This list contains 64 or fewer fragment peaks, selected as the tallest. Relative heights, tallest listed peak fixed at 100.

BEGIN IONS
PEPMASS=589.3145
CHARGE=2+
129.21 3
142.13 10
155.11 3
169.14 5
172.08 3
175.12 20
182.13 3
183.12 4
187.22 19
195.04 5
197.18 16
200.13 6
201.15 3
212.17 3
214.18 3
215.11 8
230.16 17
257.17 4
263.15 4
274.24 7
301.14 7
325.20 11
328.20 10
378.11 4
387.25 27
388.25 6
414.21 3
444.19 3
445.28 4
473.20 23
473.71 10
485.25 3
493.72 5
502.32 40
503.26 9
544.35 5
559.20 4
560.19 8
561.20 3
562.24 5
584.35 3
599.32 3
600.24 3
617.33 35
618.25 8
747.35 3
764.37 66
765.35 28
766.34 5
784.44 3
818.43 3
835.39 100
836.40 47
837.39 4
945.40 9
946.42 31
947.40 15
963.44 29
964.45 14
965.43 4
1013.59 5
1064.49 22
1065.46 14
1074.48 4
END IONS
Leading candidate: ITQAFDDLVR (confidence 0.99)
Mods: none
Formula: C52H84N14O17
Mass error: +0.5 ppm
Explained intensity: 79%
Backbone bonds with an ion: 9 of 9
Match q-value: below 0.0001
Protein match: PBS lyase HEAT-like repeat (Tery_2239, Q112V6)
Protein's organism: Trichodesmium erythraeum
Observed mass: 1176.614 Da
Order not shown by the fragments: none
Fragment ions:
ion	m/z
y1	175.12
a2	187.22
b2-H2O	197.18
b2	215.11
y2-NH3	257.17
y2	274.24
b3-H2O	325.20
y3	387.25
y3 M+1	388.25
b4	414.21
y8-H2O^2	473.20
y4-NH3	485.25
y4	502.32
y4 M+1	503.26
b5-NH3	544.35
y5-H2O	599.32
y5	617.33
y5 M+1	618.25
y6-NH3	747.35
y6	764.37
y6 M+1	765.35
y7-NH3	818.43
y7	835.39
y7 M+1	836.40
y8-H2O	945.40
y8-NH3	946.42
y8-NH3 M+1	947.40
y8	963.44
y8 M+1	964.45
y9	1064.49
y9 M+1	1065.46

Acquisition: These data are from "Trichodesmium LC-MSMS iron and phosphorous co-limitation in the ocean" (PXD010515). The biological material was derived from Trichodesmium erythraeum IMS101. Sample conditions: strain: IMS101. Enzyme used for proteolysis: trypsin. Note that the instrument was Orbitrap Fusion. Expect fragment mass errors of up to 0.5 m/z.